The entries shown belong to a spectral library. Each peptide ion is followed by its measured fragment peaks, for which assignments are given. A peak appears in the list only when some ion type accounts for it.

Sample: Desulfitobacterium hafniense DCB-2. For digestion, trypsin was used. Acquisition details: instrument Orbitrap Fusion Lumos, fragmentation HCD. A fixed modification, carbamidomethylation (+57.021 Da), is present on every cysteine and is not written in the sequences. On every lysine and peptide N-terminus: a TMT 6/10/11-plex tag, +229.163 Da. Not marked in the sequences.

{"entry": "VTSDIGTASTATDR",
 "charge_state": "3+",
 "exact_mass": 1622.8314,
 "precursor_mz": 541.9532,
 "ions": [[141.066, 0.03, "internal-GT-H2O"], [145.098, 0.04, "internal-TA-CO"], [158.093, 0.03, "y1-NH3"], [159.077, 0.03, "internal-GT"], [173.093, 0.03, "internal-TA"], [175.120, 0.20, "y1"], [217.083, 0.01, "internal-TD"], [230.171, 0.13, "cleaved tag"], [273.120, 0.03, "y2-NH3"], [290.147, 0.02, "y2"], [301.245, 0.04, "a1"], [329.240, 0.08, "b1"], [374.169, 0.03, "y3-NH3"], [391.195, 0.07, "y3"], [430.289, 0.05, "b2"], [445.206, 0.02, "y4-NH3"], [462.232, 0.12, "y4"], [499.310, 0.03, "b3-H2O"], [517.321, 0.05, "b3"], [545.270, 0.02, "y5-H2O"], [563.280, 0.13, "y5"], [614.337, 0.02, "b4-H2O"], [632.308, 0.03, "y6-H2O"], [632.348, 1.00, "b4"], [650.313, 0.31, "y6"], [703.339, 0.02, "y7-H2O"], [717.437, 0.02, "a5"], [721.350, 0.13, "y7"], [745.432, 0.13, "b5"], [802.454, 0.16, "b6"], [822.398, 0.04, "y8"], [861.409, 0.08, "y9-H2O"], [879.419, 0.07, "y9"], [885.491, 0.06, "b7-H2O"], [903.502, 0.02, "b7"]]}
ID confidence: 0.99

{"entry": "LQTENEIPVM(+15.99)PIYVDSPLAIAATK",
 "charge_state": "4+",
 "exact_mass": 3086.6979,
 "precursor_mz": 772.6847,
 "ions": [[102.055, 0.05, "imm(E)"], [136.076, 0.08, "imm(Y)"], [169.134, 0.11, "internal-PV-CO"], [183.150, 0.17, "internal-IP-CO"], [197.129, 0.17, "internal-PV"], [211.145, 0.16, "internal-IP"], [226.083, 0.04, "internal-EN-H2O"], [230.171, 0.20, "cleaved tag"], [244.094, 0.05, "internal-EN"], [282.182, 0.05, "internal-PLA"], [315.260, 0.05, "a1"], [343.255, 0.07, "b1"], [344.165, 0.31, "internal-PVM(+15.99)"], [369.214, 0.04, "internal-SPLA"], [374.209, 0.08, "internal-PIY"], [376.277, 0.40, "y1"], [471.314, 0.12, "b2"], [473.277, 0.04, "internal-PIYV"], [477.325, 0.34, "y2"], [530.352, 0.06, "y3-H2O"], [548.362, 0.44, "y3"], [554.302, 0.06, "internal-PVM(+15.99)PI"], [572.363, 0.08, "b3"], [588.304, 0.05, "internal-PIYVD"], [601.390, 0.06, "y4-H2O"], [619.400, 0.47, "y4"], [673.410, 0.04, "a4"], [701.405, 0.19, "b4"], [717.366, 0.10, "internal-PVM(+15.99)PIY"], [732.483, 0.12, "y5"], [803.520, 0.05, "y6"], [815.448, 0.25, "b5"], [916.497, 0.25, "a6"], [944.491, 1.00, "b6"], [1013.659, 0.05, "y8"], [1029.582, 0.08, "a7"], [1057.575, 0.53, "b7"], [1253.697, 0.08, "b9"]]}
ID confidence: 0.99

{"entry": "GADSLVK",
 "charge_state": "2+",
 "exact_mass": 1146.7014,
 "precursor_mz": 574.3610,
 "ions": [[201.124, 0.01, "internal-SL"], [230.171, 0.69, "cleaved tag"], [259.198, 0.06, "a1"], [287.193, 0.14, "b1"], [330.236, 0.12, "a2"], [358.231, 0.12, "b2"], [376.278, 0.59, "y1"], [473.258, 1.00, "b3"], [475.347, 0.30, "y2"], [532.296, 0.05, "a4"], [542.281, 0.04, "b4-H2O"], [560.291, 0.46, "b4"], [565.356, 0.09, "prec-H2O++"], [588.432, 0.12, "y3"], [645.380, 0.31, "a5"], [655.365, 0.05, "b5-H2O"], [657.454, 0.02, "y4-H2O"], [673.375, 0.60, "b5"], [675.464, 0.62, "y4"], [744.449, 0.10, "a6"], [754.433, 0.01, "b6-H2O"], [772.444, 0.43, "b6"], [790.492, 0.09, "y5"], [861.529, 0.10, "y6"]]}
ID confidence: 0.99